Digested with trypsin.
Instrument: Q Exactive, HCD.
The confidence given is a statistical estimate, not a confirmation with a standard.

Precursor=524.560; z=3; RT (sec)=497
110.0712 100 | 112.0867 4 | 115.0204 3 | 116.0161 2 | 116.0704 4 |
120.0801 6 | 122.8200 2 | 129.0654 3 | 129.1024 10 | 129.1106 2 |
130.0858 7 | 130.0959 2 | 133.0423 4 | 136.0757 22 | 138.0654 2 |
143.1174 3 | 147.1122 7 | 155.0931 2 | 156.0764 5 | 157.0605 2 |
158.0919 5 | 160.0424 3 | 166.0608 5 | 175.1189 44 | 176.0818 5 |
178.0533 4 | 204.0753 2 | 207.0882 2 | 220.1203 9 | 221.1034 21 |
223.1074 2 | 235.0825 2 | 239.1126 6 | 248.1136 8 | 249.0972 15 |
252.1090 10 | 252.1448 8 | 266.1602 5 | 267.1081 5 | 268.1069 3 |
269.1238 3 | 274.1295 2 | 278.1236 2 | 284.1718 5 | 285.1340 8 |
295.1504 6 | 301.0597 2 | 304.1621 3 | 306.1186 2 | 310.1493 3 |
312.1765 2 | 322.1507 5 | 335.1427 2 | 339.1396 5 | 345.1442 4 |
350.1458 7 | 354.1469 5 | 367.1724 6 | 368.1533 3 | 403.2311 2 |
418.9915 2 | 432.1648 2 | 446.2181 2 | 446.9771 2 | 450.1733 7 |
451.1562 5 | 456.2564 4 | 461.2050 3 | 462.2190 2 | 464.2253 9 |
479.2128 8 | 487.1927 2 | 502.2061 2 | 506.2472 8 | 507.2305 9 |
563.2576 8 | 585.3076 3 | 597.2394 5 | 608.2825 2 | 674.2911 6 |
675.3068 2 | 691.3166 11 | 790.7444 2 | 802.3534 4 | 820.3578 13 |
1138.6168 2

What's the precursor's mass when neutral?
1570.658 Da. Working: subtract the proton mass 1.00728 from the m/z, then multiply by 3.

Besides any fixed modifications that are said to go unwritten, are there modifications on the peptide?
Yes. Modification entry: carbamidomethylation on C9.

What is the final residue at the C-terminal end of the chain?
R, that is, arginine.

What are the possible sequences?
QHSDFHEQC[+57.0215]VER
Match confidence: secure, 99%

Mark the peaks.
110.0712: imm. H, 175.1189: y1, 249.0972: b2-NH3, 820.3578: y6, 691.3166: y5, 248.1136: b2-H2O, 563.2576: y4, 479.2128: y7(2+), 285.1340: int(FH), 450.1733: b4-H2O, 674.2911: y5-NH3, 120.0801: imm. F, 239.1126: int(HE-CO), 267.1081: int(HE), 158.0919: y1-NH3, 451.1562: b4-NH3, 597.2394: b5-H2O, 133.0423: imm. C(cam), 112.0867: imm. R-NH3, 802.3534: y6-H2O, 304.1621: y2, 403.2311: y3, 335.1427: b3-H2O, 487.1927: int(HSDF)

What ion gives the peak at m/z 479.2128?
It is y7(2+) at m/z 479.2128: the last 7 residues (HEQCVER), charge 2+.

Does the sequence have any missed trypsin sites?
Zero.